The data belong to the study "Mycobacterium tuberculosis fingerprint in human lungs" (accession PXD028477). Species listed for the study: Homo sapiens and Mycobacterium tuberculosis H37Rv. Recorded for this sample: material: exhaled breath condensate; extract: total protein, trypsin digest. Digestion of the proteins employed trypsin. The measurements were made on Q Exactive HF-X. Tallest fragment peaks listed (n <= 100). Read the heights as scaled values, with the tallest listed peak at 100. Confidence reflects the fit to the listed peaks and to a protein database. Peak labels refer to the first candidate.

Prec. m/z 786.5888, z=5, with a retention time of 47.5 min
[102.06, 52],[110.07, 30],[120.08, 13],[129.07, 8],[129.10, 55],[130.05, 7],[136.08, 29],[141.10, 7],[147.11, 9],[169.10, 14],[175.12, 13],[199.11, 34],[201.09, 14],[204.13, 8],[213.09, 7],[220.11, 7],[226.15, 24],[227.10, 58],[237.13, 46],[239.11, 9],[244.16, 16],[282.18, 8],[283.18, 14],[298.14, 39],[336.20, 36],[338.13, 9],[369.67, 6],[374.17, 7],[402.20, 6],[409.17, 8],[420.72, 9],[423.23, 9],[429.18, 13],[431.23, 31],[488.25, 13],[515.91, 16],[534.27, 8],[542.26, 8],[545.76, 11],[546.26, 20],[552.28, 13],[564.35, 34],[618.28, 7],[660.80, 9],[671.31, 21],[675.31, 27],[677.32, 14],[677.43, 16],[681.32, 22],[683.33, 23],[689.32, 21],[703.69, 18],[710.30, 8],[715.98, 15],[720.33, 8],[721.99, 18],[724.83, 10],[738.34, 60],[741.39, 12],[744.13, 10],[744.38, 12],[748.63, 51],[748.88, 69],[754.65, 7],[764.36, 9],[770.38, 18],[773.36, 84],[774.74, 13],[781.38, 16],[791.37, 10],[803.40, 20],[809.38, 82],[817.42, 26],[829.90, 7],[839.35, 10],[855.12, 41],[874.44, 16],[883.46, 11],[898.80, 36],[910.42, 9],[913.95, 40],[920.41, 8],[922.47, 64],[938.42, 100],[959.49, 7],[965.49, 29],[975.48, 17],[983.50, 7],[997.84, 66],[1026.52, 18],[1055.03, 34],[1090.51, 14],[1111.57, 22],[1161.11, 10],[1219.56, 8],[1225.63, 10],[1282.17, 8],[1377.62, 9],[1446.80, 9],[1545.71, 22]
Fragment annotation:
102.06  imm E
110.07  imm H
129.07  internal GA
141.10  internal PA-CO
169.10  internal PA
175.12  y1
199.11  internal EP-CO
201.09  internal AE
226.15  internal PK
227.10  internal EP
237.13  b2
282.18  internal PAL
283.18  internal GPK
298.14  internal AEP
336.20  b3
369.67  b7 2+
374.17  internal MLE
402.20  y7 2+
423.23  b4
429.18  internal PEAM
431.23  y4
488.25  y9 2+
515.91  y15 3+
534.27  b5-H2O
542.26  internal PEAML
545.76  y10 2+
546.26  y5
552.28  b5
618.28  b12 2+
660.80  y12 2+
671.31  internal PEAMLE
675.31  y6
681.32  b6
689.32  y13 2+
703.69  y21 3+
720.33  b7-H2O
724.83  y14 2+
738.34  b7
741.39  y22 3+
764.36  y15-H2O 2+
773.36  y15 2+
781.38  a8
791.37  b8-H2O
803.40  y7
809.38  b8
817.42  y24 3+
829.90  y16 2+
855.12  y25 3+
874.44  y8
898.80  y26 3+
910.42  a9
913.95  y18 2+
920.41  b9-H2O
922.47  y27 3+
938.42  b9
965.49  y28 3+
975.48  y9
997.84  y29 3+
1026.52  y20 2+
1055.03  y21 2+
1090.51  y10
1111.57  y22 2+
1161.11  y23 2+
1219.56  y11
1225.63  y24 2+
1282.17  y25 2+
1377.62  y13
1545.71  y15
Best match: VHVSEEGAEPEAMLEVLGPKPALPAGTEDTAKEDAANR
Confidence: 99%
Could also be: -
Elemental formula: C167H270N46O61S; Calculated monoisotopic mass: 3927.9160 Da; Precursor mass error: -2.1 ppm; Matched intensity: 75%; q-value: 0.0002; Protein: Gelsolin (GSN, Q3SX14); Species: Bos taurus; Residues the ladder does not order: V1-H2, P19-K20, P21-A22, A35-N37